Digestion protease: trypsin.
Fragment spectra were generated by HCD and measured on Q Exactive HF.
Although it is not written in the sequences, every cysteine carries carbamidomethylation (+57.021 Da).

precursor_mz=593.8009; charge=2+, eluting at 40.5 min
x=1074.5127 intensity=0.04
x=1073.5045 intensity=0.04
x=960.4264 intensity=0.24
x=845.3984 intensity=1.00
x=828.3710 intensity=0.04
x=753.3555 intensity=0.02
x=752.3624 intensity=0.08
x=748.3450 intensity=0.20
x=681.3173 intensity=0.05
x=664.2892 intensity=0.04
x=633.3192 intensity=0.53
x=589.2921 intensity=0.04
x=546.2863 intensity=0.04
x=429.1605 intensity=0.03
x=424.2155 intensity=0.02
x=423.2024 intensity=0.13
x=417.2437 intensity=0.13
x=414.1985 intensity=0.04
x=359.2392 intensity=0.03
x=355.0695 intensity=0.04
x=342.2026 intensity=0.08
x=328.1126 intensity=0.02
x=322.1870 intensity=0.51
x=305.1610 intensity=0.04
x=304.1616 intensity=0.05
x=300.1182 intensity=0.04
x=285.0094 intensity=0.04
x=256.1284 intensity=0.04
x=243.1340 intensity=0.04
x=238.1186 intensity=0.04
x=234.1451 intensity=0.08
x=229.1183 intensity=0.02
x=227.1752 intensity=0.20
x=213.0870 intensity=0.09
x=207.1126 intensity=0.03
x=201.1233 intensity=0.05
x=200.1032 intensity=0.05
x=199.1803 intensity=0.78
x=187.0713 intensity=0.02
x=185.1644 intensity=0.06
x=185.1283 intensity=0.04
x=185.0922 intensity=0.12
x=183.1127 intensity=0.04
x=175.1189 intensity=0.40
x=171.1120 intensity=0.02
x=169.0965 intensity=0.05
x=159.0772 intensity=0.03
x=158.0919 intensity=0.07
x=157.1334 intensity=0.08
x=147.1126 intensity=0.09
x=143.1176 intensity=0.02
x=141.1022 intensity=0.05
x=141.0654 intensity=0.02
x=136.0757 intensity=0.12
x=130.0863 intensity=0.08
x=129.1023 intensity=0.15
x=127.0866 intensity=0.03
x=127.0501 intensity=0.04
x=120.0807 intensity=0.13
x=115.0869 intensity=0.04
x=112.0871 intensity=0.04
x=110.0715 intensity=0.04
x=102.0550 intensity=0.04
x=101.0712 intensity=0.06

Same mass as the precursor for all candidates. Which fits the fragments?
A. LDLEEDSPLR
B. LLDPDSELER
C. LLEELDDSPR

Final answer: B, LLDPDSELER. Compare the matched b and y ions: 6 for A, 12 for B and 4 for C.

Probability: 99%
Ion assignments: 102.0550 is E immonium; 112.0871 is R-NH3 immonium; 158.0919 is y1-NH3+; 175.1189 is y1+; 185.0922 is DP-CO internal; 199.1803 is a2+; 201.1233 is LD-CO internal; 213.0870 is DP internal; 227.1752 is b2+; 229.1183 is LD internal; 243.1340 is EL internal; 300.1182 is PDS internal; 304.1616 is y2+; 328.1126 is DPD internal; 342.2026 is b3+; 414.1985 is y7-H2O++; 417.2437 is y3+; 423.2024 is y7++; 429.1605 is PDSE internal; 546.2863 is y4+; 633.3192 is y5+; 748.3450 is y6+; 828.3710 is y7-NH3+; 845.3984 is y7+; 960.4264 is y8+; 1073.5045 is y9+; 1074.5127 is y9+ 13C